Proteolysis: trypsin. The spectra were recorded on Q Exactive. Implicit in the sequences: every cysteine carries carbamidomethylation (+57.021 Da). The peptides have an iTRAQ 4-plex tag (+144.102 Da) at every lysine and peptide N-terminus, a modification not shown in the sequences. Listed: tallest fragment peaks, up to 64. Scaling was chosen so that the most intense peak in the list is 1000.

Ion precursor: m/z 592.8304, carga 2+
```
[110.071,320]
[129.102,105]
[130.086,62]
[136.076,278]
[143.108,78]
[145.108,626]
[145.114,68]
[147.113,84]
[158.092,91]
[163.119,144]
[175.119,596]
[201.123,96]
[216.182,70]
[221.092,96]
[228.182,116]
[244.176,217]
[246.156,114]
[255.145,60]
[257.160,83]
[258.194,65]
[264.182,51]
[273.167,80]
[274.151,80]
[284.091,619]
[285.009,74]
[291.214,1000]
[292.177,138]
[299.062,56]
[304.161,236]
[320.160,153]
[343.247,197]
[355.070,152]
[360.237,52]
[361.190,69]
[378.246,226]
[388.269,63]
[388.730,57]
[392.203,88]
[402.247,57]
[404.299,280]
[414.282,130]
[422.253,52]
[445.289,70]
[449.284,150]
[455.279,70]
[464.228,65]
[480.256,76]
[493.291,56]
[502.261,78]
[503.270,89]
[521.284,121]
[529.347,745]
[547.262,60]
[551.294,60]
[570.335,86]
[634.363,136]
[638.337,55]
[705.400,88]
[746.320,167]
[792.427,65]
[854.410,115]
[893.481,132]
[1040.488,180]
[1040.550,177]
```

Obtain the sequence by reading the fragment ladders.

With m/z 592.8304 and charge 2+, the precursor has a neutral mass of 1183.646 Da.

y fragments, read from the C-terminus, starting with one water and one proton (19.018):
y1 291.214: +272.196 = K(+144.10)
y2 378.246: +87.032 = S
y3 449.284: +71.038 = A
y5 634.363: +185.079 = a gap that could be A + N, or G + Q
y6 705.400: +71.037 = A
y7 792.427: +87.027 = S
y8 893.481: +101.054 = T
Whole peptide (MH+) minus the last y ion: 291.17 = F with the terminal +144.10

Beginning at a proton (1.007), read the b ions from the N-terminus:
b1 292.177: +291.170 = F with the terminal +144.10
b3 480.256: +188.079 = a gap that could be G + M, or S + T
b4 551.294: +71.038 = A

So far the sequence reads FTSA(185.079 Da)ASK, with masses in place of the unread parts.

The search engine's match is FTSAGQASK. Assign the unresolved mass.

- GQ: calculated 185.080, observed 185.079
Its calculated mass is 1183.644 Da, and the precursor gives 1183.646.

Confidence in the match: 0.99
Peaks accounted for: y1 +K = 291.214 | y2 +S = 378.246 | y3 +A = 449.284 | y5 +GQ = 634.363 | y6 +A = 705.400 | y7 +S = 792.427 | y8 +T = 893.481 | b1 +F = 292.177 | b3 +TS = 480.256 | b4 +A = 551.294 | y2-18 = 360.237 | a1 = 264.182 | whole tag = 145.108